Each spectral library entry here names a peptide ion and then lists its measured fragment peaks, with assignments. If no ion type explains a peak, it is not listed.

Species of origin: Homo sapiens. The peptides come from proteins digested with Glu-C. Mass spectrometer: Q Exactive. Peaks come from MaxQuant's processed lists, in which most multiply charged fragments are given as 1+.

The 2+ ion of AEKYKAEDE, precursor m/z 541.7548
(84.045, 18) "imm E-H2O"
(84.081, 68) "imm K-NH3"
(88.040, 4) "imm D"
(102.055, 52) "imm E"
(130.050, 17) "y1-H2O"
(136.076, 11) "imm Y"
(148.060, 62) "y1"
(173.092, 100) "a2"
(201.087, 50) "b2"
(245.077, 18) "y2-H2O"
(263.087, 48) "y2"
(292.165, 27) "int KY"
(311.171, 5) "b3-H2O"
(316.114, 8) "int AED"
(329.181, 8) "b3"
(363.202, 8) "int YKA"
(420.259, 5) "int KYK"
(432.707, 5) "y7-H2O++"
(444.208, 7) "int KAED"
(463.166, 5) "y4"
(474.235, 9) "b4-H2O"
(492.245, 22) "b4"
(591.262, 30) "y5"
(602.329, 6) "b5-H2O"
(620.341, 11) "b5"
(673.367, 8) "b6-H2O"
(691.376, 4) "b6"
(754.325, 51) "y6"
(792.424, 4) "a7"
(820.420, 9) "b7"
(864.407, 7) "y7-H2O"
(865.393, 30) "y7-NH3"
(882.420, 77) "y7"
(935.447, 22) "b8"
(993.452, 24) "y8-H2O"
(1011.463, 10) "y8"
(1082.498, 39) "precursor"
Posterior probability: 99%

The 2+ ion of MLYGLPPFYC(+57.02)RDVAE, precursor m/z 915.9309
(136.076, 3) "imm Y"
(217.137, 5) "a2"
(221.092, 1) "int YG"
(245.131, 4) "b2"
(334.176, 6) "int LYG"
(437.221, 2) "a4"
(447.259, 2) "int LYGL"
(465.216, 7) "b4"
(550.305, 5) "a5"
(578.298, 1) "b5"
(749.322, 1) "y6"
(912.386, 2) "y7"
(1059.450, 2) "y8"
(1156.506, 12) "y9"
(1236.540, 4) "y10-NH3"
(1253.559, 100) "y10"
(1366.645, 1) "y11"
(1423.663, 4) "y12"
(1586.733, 1) "y13"
Posterior probability: 99%

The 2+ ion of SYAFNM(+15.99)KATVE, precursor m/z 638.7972
(102.055, 4) "imm E"
(120.081, 10) "imm F"
(130.050, 5) "y1-H2O"
(136.076, 10) "imm Y"
(148.060, 28) "y1"
(173.128, 5) "int TV-CO"
(191.118, 7) "int AF-CO"
(201.123, 5) "int TV"
(207.113, 2) "int YA-CO"
(219.113, 3) "int AF"
(223.108, 100) "a2"
(235.108, 2) "int YA"
(247.129, 13) "y2"
(251.102, 59) "b2"
(262.085, 5) "int NM(+15.99)"
(276.137, 4) "int M(+15.99)K"
(322.139, 23) "b3"
(333.155, 3) "int AFN"
(347.174, 2) "int M(+15.99)KA"
(390.179, 3) "int NM(+15.99)K"
(400.256, 1) "int KATV"
(409.154, 2) "int FNM(+15.99)"
(461.217, 3) "int NM(+15.99)KA"
(480.191, 3) "int AFNM(+15.99)"
(506.730, 1) "b9-H2O++"
(537.248, 2) "int FNM(+15.99)K"
(547.308, 5) "y5"
(630.346, 2) "y6-CH4SO"
(694.344, 2) "y6"
(808.390, 9) "y7"
(865.419, 2) "b8-CH4SO"
(891.456, 1) "y8-CH4SO"
(929.418, 3) "b8"
(955.454, 4) "y8"
(962.492, 2) "y9-CH4SO"
(1012.453, 6) "b9-H2O"
(1026.494, 3) "y9"
(1030.465, 4) "b9"
Posterior probability: 99%